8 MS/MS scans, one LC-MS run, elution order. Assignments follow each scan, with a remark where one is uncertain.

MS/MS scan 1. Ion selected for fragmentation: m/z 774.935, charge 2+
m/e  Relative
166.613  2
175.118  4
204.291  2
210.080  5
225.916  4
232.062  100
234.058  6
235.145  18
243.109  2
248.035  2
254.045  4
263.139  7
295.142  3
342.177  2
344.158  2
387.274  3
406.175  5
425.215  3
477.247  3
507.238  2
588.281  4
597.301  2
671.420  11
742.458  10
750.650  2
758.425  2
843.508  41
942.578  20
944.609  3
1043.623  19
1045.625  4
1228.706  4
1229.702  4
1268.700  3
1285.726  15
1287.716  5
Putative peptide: VYGGQTVTAGNIIVR picked at isotope +1
Certainty: very high, 99%
Labelled peaks: 175.118 y1+, 235.145 a2+, 243.109 int GGQ, 263.139 b2+, 344.158 int GGQT, 387.274 y3+, 406.175 int YGGQ, 588.281 b6-H2O+, 671.420 y6+, 742.458 y7+, 843.508 y8+, 942.578 y9+, 1043.623 y10+, 1228.706 y12+, 1229.702 y12+ M+1, 1268.700 y13-NH3+, 1285.726 y13+

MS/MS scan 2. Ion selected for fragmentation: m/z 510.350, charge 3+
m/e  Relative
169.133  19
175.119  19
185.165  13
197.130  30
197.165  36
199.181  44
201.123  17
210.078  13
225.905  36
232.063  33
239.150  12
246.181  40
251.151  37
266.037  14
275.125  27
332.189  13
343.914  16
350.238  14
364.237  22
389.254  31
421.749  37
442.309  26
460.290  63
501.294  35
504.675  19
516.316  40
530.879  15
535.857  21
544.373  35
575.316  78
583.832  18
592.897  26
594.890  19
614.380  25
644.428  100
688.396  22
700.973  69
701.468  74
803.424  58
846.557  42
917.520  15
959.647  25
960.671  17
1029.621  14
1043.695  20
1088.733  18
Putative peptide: KIVIRPLPGLPVVK
Certainty: moderate, 80%
Labelled peaks: 246.181 y2+, 442.309 y4+, 504.675 parent-NH3+++, 535.857 b10-NH3++, 544.373 b10++, 592.897 b11++, 594.890 y11++, 644.428 y12++, 700.973 y13++

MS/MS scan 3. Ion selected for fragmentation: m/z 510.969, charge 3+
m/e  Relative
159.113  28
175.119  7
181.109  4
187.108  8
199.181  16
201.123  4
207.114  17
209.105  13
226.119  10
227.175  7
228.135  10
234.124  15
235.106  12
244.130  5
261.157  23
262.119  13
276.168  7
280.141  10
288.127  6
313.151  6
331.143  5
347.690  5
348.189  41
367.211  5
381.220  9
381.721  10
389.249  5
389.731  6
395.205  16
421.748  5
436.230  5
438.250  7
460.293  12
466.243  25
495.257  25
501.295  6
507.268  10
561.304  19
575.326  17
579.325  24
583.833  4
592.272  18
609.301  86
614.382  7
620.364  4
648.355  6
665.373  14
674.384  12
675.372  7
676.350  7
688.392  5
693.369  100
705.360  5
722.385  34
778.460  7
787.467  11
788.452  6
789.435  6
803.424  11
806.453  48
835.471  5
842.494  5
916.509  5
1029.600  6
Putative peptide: IIHHLIDLDALTR picked at isotope +1
Certainty: high, 90%
Labelled peaks: 175.119 y1+, 199.181 a2+, 227.175 b2+, 276.168 y2+, 389.249 y3+, 421.748 b7++, 460.293 y4+, 501.295 b4+, 575.326 y5+, 583.833 y10++, 614.382 b5+, 688.392 y6+, 803.424 y7+, 842.494 b7+, 916.509 y8+, 1029.600 y9+

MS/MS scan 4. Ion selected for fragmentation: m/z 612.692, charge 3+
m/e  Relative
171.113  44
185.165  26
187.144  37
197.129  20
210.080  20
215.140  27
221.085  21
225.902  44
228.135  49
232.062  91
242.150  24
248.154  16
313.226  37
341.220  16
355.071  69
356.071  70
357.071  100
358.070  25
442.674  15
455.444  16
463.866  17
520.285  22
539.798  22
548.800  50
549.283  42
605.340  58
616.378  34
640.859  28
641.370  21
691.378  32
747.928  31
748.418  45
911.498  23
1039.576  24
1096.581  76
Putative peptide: VAGILTAIGGASAHSAIVAR picked at isotope +1
Certainty: very high, 99%
Labelled peaks: 171.113 b2+, 228.135 b3+, 242.150 int AGI, 313.226 a4+, 341.220 b4+, 520.285 y11++, 539.798 y12-H2O++, 548.800 y12++, 605.340 y13++, 616.378 y6+, 640.859 y14++, 691.378 y15++, 747.928 y16++, 911.498 y9+, 1039.576 y11+, 1096.581 y12+

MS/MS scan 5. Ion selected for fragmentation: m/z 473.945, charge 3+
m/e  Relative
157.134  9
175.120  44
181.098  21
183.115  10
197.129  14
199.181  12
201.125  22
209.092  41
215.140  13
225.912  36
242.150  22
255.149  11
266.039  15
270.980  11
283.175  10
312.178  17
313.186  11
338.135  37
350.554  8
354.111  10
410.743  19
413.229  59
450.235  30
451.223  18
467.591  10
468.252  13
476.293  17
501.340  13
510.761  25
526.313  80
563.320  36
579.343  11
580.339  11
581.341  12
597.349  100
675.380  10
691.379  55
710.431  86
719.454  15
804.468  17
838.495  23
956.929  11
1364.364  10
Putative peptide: QPELLQLALTHR picked at isotope +1
Certainty: very high, 99%
Labelled peaks: 175.120 y1+, 197.129 int LT-H2O, 209.092 b2-NH3+, 215.140 int LT, 242.150 int LQ, 255.149 y4-NH3++, 312.178 y2+, 313.186 int QLA, 338.135 b3-NH3+, 410.743 y7-H2O++, 413.229 y3+, 450.235 b4-H2O+, 451.223 b4-NH3+, 468.252 b4+, 476.293 y8++, 526.313 y4+, 563.320 b5-H2O+, 579.343 y5-H2O+, 597.349 y5+, 691.379 b6-H2O+, 710.431 y6+, 804.468 b7-H2O+, 838.495 y7+

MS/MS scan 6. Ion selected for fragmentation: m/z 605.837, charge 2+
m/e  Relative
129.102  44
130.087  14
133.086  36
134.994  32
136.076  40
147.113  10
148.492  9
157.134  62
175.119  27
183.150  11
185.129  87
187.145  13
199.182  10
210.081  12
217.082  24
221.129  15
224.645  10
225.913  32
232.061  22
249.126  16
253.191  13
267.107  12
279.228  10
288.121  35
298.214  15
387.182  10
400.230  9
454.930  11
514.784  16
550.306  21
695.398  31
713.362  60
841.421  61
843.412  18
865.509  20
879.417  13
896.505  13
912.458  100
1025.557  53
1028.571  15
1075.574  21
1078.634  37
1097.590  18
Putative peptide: LALAQYFVER picked at isotope +1
Certainty: very high, 99%
Labelled peaks: 136.076 immonium Y, 157.134 a2+, 175.119 y1+, 185.129 b2+, 298.214 b3+, 550.306 y4+, 713.362 y5+, 841.421 y6+, 912.458 y7+

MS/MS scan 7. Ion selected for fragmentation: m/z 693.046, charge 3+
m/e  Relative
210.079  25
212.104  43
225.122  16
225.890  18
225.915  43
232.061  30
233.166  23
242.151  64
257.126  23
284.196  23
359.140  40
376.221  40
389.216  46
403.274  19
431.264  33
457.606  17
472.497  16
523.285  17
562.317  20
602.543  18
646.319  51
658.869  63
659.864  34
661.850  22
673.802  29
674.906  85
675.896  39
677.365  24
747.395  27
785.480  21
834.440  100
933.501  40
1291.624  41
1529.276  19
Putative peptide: IQFLGLLPNM[Oxidation]VSANSVTQK picked at isotope +1
Certainty: high, 90%
Labelled peaks: 225.122 b2-NH3+, 242.151 b2+, 284.196 int LGL, 359.140 int PNM[Oxidation], 376.221 y3+, 389.216 b3+, 431.264 int FLGL, 562.317 y5+, 646.319 y12++, 747.395 y7+, 785.480 b7+, 834.440 y8+, 933.501 y9+, 1291.624 y12+

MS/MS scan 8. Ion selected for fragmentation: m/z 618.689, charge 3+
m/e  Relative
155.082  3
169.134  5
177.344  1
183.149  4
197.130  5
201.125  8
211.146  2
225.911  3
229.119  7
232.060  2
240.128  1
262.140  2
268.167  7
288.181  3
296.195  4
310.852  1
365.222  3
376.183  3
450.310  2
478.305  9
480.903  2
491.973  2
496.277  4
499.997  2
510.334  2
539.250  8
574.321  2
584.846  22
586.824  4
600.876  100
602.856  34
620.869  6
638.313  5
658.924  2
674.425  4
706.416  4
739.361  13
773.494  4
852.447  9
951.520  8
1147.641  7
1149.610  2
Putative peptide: VEPGLPIPVVITVYNDK picked at isotope +1
Certainty: very high, 99%
Labelled peaks: 201.125 a2+, 229.119 b2+, 262.140 y2+, 268.167 int PGL, 365.222 int PGLP, 376.183 y3+, 478.305 int PGLPI, 496.277 b5+, 539.250 y4+, 574.321 y10++, 638.313 y5+, 706.416 b7+, 739.361 y6+, 852.447 y7+, 951.520 y8+, 1147.641 y10+

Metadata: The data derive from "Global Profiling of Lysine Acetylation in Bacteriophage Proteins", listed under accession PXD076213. SDS lysis with sonication, acetone precipitation, solubilisation in urea, RapiGest or deoxycholate, reduction and alkylation, trypsin digestion, C18 desalting, PTMScan acetyl-lysine immunoaffinity enrichment, LC-MS/MS on a Q Exactive HF. Protease for the digest: trypsin. Mass spectrometer Q Exactive HF, fragmentation HCD.